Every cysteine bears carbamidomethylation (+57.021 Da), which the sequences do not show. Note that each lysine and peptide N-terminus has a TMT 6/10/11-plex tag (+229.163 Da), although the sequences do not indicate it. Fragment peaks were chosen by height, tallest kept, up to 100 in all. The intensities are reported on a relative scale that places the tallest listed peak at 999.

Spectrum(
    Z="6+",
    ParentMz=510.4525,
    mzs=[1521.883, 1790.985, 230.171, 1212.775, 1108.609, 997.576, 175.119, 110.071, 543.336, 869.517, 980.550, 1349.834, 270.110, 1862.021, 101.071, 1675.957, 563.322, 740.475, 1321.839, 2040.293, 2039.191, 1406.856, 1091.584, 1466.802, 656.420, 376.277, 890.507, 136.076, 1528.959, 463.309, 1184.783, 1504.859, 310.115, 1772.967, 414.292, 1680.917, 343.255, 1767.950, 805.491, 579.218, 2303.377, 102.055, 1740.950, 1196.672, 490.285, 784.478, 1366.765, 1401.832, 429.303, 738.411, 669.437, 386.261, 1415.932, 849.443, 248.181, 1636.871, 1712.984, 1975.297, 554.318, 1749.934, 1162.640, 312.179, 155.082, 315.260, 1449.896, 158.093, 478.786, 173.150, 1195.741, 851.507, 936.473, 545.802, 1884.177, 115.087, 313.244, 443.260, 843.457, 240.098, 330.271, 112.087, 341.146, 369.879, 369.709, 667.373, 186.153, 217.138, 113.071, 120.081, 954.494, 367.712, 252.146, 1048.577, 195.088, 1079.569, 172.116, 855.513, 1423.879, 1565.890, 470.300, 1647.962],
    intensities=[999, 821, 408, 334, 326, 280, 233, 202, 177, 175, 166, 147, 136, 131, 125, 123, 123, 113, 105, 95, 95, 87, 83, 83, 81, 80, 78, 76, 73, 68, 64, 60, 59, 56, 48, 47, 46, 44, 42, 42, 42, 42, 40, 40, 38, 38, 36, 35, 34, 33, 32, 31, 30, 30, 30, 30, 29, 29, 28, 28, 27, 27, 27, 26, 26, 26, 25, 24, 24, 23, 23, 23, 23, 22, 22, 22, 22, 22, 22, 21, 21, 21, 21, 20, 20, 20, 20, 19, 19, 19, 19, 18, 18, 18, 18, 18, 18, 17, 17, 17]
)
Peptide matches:
  LAELQAKHGDPGDAAQQEAKHR (0.99)
Modified residues: only the fixed ones | Molecular formula: C123[13C]12H220N37[15N]3O40 | Calculated mass: 3056.6724 Da | Error: -0.4 ppm | Explained intensity: 76% | Bonds covered: 20 of 21 | From protein: Programmed cell death protein 5 (PDCD5, O14737) | Protein's organism: Homo sapiens | Measured neutral mass: 3056.671 Da
Peak annotations: 1521.88 b10 | 1790.99 b13 | 230.17 cleaved tag | 1212.78 b7 | 1108.61 y7-NH3 | 997.58 y6 | 175.12 y1 | 110.07 immonium H | 543.34 b3 | 869.52 y5 | 980.55 y6-NH3 | 1349.83 b8 | 270.11 internal GDP | 1862.02 b14 | 101.07 immonium Q | 1675.96 b12 | 563.32 y7^2 | 740.48 y4 | 1321.84 a8 | 1406.86 b9 | 656.42 b4 | 1184.78 a7 | 1504.86 b10-NH3 | 310.12 internal HGD | 1772.97 b13-H2O | 414.29 b2 | 343.26 b1 | 102.06 immonium E | 1196.67 y8 | 490.29 y6-H2O^2 | 784.48 b5 | 429.30 internal AK | 669.44 y3 | 554.32 y7-H2O^2 | 312.18 y2 | 155.08 internal PG | 315.26 a1 | 158.09 y1-NH3 | 1195.74 b7-NH3 | 851.51 y5-H2O | 112.09 immonium R-NH3 | 341.15 internal PGDA | 667.37 internal KHGD | 195.09 internal HG | 855.51 b6 | 1647.96 a12

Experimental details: The origin of the sample is Homo sapiens. Sample details: strain: iPSC line with NKX2-1 GFP and SFTPC tdTomato reporters; material: iPSC-derived alveolar epithelial type 2 cells; genotype: doxycycline-inducible KRAS G12D in AAVS1; extract: whole proteome; tmt mix: doxycycline vs vehicle. Enzymatic digestion was performed using trypsin. MS/MS acquired on Q Exactive HF-X. The software merged each recognised isotope cluster into one peak at charge 1.